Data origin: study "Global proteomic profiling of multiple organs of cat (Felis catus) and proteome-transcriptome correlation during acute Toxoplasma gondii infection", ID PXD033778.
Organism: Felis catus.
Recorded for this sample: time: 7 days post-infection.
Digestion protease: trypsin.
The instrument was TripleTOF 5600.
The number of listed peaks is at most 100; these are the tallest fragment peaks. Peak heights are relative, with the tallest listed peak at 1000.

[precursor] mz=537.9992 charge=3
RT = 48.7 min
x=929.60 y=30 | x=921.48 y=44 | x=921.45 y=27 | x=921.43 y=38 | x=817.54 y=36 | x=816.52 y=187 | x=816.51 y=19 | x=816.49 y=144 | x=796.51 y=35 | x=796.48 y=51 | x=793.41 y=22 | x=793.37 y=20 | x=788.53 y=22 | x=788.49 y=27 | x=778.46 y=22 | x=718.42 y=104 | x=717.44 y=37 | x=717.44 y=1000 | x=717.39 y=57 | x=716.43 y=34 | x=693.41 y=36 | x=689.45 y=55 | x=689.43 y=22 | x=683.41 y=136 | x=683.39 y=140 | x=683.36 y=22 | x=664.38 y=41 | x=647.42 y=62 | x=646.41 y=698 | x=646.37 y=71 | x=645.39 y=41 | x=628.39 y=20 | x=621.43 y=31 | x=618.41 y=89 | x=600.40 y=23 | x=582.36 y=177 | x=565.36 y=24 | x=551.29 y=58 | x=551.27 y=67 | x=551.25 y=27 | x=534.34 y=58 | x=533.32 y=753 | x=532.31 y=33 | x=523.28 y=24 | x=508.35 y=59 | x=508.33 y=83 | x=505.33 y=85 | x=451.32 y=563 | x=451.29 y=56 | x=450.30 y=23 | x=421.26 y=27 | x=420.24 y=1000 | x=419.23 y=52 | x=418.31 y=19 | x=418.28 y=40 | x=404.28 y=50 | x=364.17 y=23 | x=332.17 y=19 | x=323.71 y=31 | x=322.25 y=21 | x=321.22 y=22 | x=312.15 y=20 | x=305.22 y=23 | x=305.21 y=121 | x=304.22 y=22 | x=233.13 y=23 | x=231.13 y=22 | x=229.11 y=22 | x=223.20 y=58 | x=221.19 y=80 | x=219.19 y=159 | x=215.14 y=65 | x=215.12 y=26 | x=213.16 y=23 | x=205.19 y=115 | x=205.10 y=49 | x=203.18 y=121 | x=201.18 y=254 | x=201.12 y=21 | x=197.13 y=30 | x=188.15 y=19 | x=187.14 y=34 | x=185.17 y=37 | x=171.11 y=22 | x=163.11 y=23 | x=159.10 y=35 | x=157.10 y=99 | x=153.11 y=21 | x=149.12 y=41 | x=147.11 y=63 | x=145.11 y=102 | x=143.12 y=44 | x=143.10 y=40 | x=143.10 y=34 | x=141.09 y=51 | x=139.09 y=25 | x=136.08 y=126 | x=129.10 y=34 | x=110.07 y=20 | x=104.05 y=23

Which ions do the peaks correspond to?
451.32 is y1, 582.36 is y2, 683.41 is y3, 796.48 is y4, 420.24 is b1, 533.32 is b2, 646.41 is b3, 717.44 is b4, 816.51 is b5, 929.60 is b6, 628.39 is b3-H2O, 505.33 is a2, 618.41 is a3, 689.45 is a4, 143.12 is internal AV-CO, 171.11 is internal AV, 187.14 is internal LT-CO, 197.13 is internal LT-H2O, 213.16 is internal VL, 215.14 is internal LT, 104.05 is M immonium

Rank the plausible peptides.
(+304.21)-DILAVLTMK(+304.21) (prob. 0.99)

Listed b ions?
b1, b2, b3, b4, b5 and b6.

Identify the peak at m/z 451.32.
Identity of m/z 451.32: y1 - the last residue (K), charge 1+.

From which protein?
Heat shock 70 kDa protein 14 (HSPA14, A0ABI7XGK0), residues 475 to 483.

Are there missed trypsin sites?
Missed sites: 0.